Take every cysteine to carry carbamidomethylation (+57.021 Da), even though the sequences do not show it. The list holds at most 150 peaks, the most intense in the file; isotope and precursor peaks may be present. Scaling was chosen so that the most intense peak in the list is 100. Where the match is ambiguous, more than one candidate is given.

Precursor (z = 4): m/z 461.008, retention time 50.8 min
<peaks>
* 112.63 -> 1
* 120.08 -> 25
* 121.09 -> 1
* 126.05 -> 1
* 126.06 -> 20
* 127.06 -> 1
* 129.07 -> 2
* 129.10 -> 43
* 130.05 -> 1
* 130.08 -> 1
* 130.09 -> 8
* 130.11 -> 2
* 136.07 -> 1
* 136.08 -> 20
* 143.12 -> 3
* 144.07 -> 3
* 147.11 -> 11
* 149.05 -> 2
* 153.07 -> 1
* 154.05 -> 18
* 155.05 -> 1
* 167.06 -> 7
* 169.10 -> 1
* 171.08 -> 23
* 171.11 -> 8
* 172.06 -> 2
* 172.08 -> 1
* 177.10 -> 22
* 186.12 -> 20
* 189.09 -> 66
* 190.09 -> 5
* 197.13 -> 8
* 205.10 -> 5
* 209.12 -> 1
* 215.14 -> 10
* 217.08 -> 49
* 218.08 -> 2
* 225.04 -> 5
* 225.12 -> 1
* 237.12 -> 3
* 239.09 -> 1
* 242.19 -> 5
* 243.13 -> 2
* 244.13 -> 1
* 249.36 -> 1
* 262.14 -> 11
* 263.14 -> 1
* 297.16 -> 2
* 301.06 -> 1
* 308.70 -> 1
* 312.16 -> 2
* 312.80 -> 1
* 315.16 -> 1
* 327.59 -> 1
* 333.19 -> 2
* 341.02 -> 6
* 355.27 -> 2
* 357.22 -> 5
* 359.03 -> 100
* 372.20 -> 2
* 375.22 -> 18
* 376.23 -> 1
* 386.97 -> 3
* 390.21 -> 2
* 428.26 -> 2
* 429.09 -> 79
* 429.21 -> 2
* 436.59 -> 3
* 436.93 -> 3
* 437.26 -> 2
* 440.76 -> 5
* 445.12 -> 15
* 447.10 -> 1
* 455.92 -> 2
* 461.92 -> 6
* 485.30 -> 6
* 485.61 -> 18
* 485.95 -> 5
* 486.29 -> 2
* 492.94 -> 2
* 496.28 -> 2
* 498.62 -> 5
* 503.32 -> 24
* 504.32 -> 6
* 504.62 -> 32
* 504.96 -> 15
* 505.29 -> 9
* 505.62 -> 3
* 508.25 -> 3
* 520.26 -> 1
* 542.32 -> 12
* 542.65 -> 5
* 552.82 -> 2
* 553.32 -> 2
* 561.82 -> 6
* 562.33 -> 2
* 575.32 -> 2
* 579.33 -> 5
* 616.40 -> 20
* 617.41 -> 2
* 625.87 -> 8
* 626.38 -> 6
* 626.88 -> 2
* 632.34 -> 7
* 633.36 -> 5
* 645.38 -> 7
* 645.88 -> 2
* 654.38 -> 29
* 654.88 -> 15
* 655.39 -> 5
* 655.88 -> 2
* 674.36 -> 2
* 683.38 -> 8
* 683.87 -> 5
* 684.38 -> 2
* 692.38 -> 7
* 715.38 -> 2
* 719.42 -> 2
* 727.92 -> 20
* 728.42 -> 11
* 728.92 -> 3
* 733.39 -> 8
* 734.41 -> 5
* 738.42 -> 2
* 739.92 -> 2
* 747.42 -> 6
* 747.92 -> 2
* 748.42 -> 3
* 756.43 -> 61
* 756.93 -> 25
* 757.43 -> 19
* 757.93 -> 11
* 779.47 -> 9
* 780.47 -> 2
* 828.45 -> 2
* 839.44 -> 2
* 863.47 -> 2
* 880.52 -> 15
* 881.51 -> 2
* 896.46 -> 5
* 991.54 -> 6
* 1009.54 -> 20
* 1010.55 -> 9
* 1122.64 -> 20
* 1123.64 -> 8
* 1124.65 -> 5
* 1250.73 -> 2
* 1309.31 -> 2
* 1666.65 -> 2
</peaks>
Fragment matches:
- y1, 147.11
- y2, 262.14
- y3, 375.22
- y4, 503.32
- y5, 616.40
- y5++, 308.70
- y6, 779.47
- y7, 880.52
- y7++, 440.76
- y9, 1122.64
- y9++, 561.82
- y10, 1250.73
- y10++, 625.87
- y11++, 654.38
- y11+++, 436.59
- y12++, 727.92
- y12+++, 485.61
- y13++, 756.43
- y13+++, 504.62
- y14+++, 542.32
- b2, 217.08
- y1-H2O, 129.10
- y1-NH3, 130.09
- y2-H2O, 244.13
- y3-H2O, 357.22
- y8-H2O, 991.54
- y8-H2O++, 496.28
- y9-H2O++, 552.82
- y11-H2O++, 645.38
- y13-H2O++, 747.42
- b3-H2O, 312.16
- b15-NH3++, 839.44
- a2, 189.09
- int. IG-CO, 143.12
- int. IG, 171.11
- int. GF-CO, 177.10
- int. GK, 186.12
- int. GF, 205.10
- int. EI-CO, 215.14
- int. EI-H2O, 225.12
- int. KL, 242.19
- int. EI, 243.13
- int. FGK, 333.19
- int. IKL, 355.27
- int. GFGK, 390.21
- F immonium, 120.08
- Y immonium, 136.08
- F immonium 13C, 121.09
- a2 13C, 190.09
- b2 13C, 218.08
- y2 13C, 263.14
- y3 13C, 376.23
- y11+++ 13C, 436.93
- y11+++ 13C2, 437.26
- y12+++ 13C, 485.95
- y12+++ 13C2, 486.29
- y4 13C, 504.32
- y13+++ 13C, 504.96
- y13+++ 13C2, 505.29
- y13+++ 13C3, 505.62
- y14+++ 13C, 542.65
- y9-H2O++ 13C, 553.32
- y9++ 13C, 562.33
- y5 13C, 617.41
- y10++ 13C, 626.38
- y10++ 13C2, 626.88
- y11-H2O++ 13C, 645.88
- y11++ 13C, 654.88
- y11++ 13C2, 655.39
- y12++ 13C, 728.42
- y12++ 13C2, 728.92
- y13++ 13C, 756.93
- y13++ 13C2, 757.43
- y13++ 13C3, 757.93
- y6 13C, 780.47
- y9 13C, 1123.64
- y9 13C2, 1124.65
Rank 1: SEIGFGKLETYIKLDK (prob. 99%)
Modifications: none
Elemental formula: C85H137N19O26
Matched intensity: 64%
Bond coverage: 13 of 15
Protein match: Cyclin-dependent kinase 16 (CDK16, Q00536)
Precursor neutral mass: 1840.003 Da
Stretches of unproven order: S1-E2, L8-E9

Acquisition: The sample comes from Homo sapiens. Fragmentation mode: HCD.